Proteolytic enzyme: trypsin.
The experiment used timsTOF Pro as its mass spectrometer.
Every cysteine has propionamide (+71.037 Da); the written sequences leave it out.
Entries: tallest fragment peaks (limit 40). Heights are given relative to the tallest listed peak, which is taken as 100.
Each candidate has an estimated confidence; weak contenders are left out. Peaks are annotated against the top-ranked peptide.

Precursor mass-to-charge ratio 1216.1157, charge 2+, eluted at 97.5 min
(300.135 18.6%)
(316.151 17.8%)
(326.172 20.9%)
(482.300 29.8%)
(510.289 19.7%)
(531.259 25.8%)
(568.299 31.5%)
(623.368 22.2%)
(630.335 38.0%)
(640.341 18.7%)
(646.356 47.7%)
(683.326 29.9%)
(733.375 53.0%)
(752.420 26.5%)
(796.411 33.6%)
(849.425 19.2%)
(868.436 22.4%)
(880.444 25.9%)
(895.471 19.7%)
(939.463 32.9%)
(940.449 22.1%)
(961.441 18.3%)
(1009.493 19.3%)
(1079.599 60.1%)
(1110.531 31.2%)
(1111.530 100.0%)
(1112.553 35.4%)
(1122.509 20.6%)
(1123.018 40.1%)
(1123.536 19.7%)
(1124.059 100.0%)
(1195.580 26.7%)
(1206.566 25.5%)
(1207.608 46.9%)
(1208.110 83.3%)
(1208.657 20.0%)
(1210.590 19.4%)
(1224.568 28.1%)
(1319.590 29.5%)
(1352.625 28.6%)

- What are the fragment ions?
  733.375 is y6+ | 880.444 is y7+ | 1009.493 is y8+ | 1110.531 is y9+ | 1224.568 is y10+ | 1352.625 is y11+ | 1124.059 is y19++ | 510.289 is b5+ | 623.368 is b6+ | 752.420 is b7+ | 1079.599 is b10+ | 1206.566 is y10-H2O+ | 849.425 is b8-H2O+ | 482.300 is a5+ | 1207.608 is parent-NH3++ | 326.172 is int PEV | 568.299 is int PEVLE | 683.326 is int PEVLED | 1208.110 is parent-NH3++ isotope

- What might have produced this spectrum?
  1. LAPEVLEDLVQNTEFSEQELK (prob. 0.99)

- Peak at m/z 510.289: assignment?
  m/z 510.289 corresponds to b5+, i.e. the first 5 residues (LAPEV), charge 1+.

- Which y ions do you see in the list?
  y6, y7, y8, y9, y10, y11 and y19.

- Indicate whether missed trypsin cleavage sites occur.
  There are none.